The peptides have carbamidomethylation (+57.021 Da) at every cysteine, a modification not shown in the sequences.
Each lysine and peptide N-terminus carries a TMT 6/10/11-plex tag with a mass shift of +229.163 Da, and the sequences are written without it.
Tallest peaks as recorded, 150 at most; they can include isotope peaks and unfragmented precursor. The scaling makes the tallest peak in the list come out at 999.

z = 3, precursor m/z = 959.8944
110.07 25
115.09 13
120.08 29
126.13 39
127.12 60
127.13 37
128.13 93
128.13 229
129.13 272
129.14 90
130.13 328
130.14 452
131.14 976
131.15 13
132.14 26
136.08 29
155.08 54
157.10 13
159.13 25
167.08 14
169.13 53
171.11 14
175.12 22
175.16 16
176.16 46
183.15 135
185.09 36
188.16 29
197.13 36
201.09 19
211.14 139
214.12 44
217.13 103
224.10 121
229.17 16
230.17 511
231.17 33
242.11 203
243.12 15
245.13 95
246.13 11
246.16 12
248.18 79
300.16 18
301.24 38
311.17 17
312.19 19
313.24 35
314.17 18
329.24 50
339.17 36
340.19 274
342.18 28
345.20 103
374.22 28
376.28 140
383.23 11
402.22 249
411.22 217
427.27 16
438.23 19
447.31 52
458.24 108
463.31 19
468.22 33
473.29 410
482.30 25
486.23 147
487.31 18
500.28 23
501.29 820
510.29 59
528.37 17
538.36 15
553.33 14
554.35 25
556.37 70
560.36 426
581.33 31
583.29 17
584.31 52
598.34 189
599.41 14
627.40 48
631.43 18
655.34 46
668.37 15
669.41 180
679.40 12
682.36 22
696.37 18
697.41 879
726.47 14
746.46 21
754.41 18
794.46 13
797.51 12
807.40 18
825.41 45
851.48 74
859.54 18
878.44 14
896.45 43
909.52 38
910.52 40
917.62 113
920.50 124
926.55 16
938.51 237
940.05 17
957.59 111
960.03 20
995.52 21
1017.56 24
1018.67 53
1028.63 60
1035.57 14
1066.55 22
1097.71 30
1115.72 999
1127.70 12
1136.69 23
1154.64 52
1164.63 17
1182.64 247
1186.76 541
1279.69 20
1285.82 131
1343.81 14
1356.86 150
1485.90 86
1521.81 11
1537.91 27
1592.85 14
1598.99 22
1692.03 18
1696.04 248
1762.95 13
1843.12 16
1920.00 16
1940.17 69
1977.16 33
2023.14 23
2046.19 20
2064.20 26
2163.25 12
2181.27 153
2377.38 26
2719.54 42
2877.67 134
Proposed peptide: DGVPVPGSPFPLEAVAPTKPSK
Probability: 0.99
Alternative assignments: none found
Calculated mass: 2876.6620 Da; Species: Homo sapiens; Residues the ladder does not order: none
Interpreted peaks:
m/z 376.28: y1 +K
m/z 463.31: y2 +S
m/z 560.36: y3 +P
m/z 917.62: y4 +K
m/z 1018.67: y5 +T
m/z 1115.72: y6 +P
m/z 1186.76: y7 +A
m/z 1285.82: y8 +V
m/z 1356.86: y9 +A
m/z 1485.90: y10 +E
m/z 1598.99: y11 +L
m/z 1696.04: y12 +P
m/z 1843.12: y13 +F
m/z 1940.17: y14 +P
m/z 2181.27: y17 +PGS
m/z 2377.38: y19 +PV
m/z 345.20: b1 +D
m/z 402.22: b2 +G
m/z 501.29: b3 +V
m/z 598.34: b4 +P
m/z 697.41: b5 +V
m/z 794.46: b6 +P
m/z 851.48: b7 +G
m/z 938.51: b8 +S
m/z 1035.57: b9 +P
m/z 1182.64: b10 +F
m/z 1279.69: b11 +P
m/z 1521.81: b13 +LE
m/z 1592.85: b14 +A
m/z 1762.95: b16 +VA
m/z 1097.71: y6-H2O
m/z 2163.25: y17-H2O
m/z 679.40: b5-H2O
m/z 920.50: b8-H2O
m/z 1017.56: b9-H2O
m/z 1164.63: b10-H2O
m/z 374.22: a2
m/z 473.29: a3
m/z 669.41: a5
m/z 910.52: a8
m/z 1154.64: a10
m/z 2877.67: prec
m/z 155.08: PG internal
m/z 157.10: GV internal
m/z 167.08: SP-H2O internal
m/z 169.13: VP-CO internal
m/z 171.11: AV internal
m/z 183.15: PL-CO internal
m/z 185.09: SP internal
m/z 197.13: VP internal
m/z 201.09: EA internal
m/z 211.14: PL internal
m/z 217.13: PF-CO internal
m/z 224.10: PGS-H2O internal
m/z 242.11: PGS internal
m/z 245.13: PF internal
m/z 300.16: EAV internal
m/z 314.17: LEA internal
m/z 339.17: PGSP internal
m/z 340.19: PLE internal
m/z 342.18: PFP internal
m/z 411.22: PLEA internal
m/z 438.23: PVPGS internal
m/z 486.23: PGSPF internal
m/z 510.29: PLEAV internal
m/z 538.36: PTK-H2O internal
m/z 556.37: PTK internal
m/z 581.33: PLEAVA internal
m/z 583.29: PGSPFP internal
m/z 584.31: PFPLE internal
m/z 627.40: APTK internal
m/z 655.34: PFPLEA internal
m/z 120.08: immonium F
m/z 230.17: intact tag
m/z 126.13: tag reporter
m/z 127.12: tag reporter
m/z 127.13: tag reporter
m/z 128.13: tag reporter
m/z 128.13: tag reporter
m/z 129.13: tag reporter
m/z 129.14: tag reporter
m/z 130.13: tag reporter
m/z 130.14: tag reporter
m/z 131.14: tag reporter
m/z 131.15: tag reporter
m/z 132.14: tag reporter isotope
m/z 231.17: intact tag isotope
m/z 243.12: PGS internal isotope
m/z 246.13: PF internal isotope

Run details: Sampled organism(s): Homo sapiens. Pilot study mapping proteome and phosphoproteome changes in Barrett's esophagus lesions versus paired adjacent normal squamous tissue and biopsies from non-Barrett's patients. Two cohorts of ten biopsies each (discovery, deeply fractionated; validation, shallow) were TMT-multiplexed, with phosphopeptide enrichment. Recorded for this sample: material: esophageal biopsy; multiplexed: Barrett's esophagus, paired adjacent normal and non-Barrett's control biopsies. Proteolysis was carried out with trypsin. Mass spectrometer: Q Exactive HF-X. Fragment m/z values are singly charged equivalents where a charge could be assigned, and as recorded otherwise.